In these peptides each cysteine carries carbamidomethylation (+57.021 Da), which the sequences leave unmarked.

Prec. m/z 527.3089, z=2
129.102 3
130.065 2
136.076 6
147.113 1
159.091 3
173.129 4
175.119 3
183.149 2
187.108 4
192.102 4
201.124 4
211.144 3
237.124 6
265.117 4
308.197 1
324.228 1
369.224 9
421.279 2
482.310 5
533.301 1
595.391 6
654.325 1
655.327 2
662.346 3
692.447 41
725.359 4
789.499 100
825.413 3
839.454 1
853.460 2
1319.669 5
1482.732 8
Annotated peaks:
y1+ +R	175.119
y3+ +PP	369.224
y4+ +I	482.310
y5+ +L	595.391
y6+ +P	692.447
y7+ +P	789.499
b2+ +YT	265.117
a2+	237.124
PL-CO internal	183.149
PL internal	211.144
PPL internal	308.197
PLI internal	324.228
PPLI internal	421.279
imm. Y	136.076
Match: YTPPLIPPR (confidence 99%)
PTMs: none
Error: +1.3 ppm
Intensity explained: 77%
Bond coverage: 6 of 8
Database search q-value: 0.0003
Measured neutral mass: 1052.603 Da

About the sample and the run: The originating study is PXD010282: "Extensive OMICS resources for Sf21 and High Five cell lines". Organisms in this study: Spodoptera frugiperda and Trichoplusia ni. Experimental condition: strain: High Five; material: cells; extract: tryptic peptides, high pH reversed-phase prefractionated; method: MaxQuant Andromeda peak list, HCD FTMS. Protease: trypsin. Processing: isotope clusters collapsed and converted to charge 1; other peaks left as measured.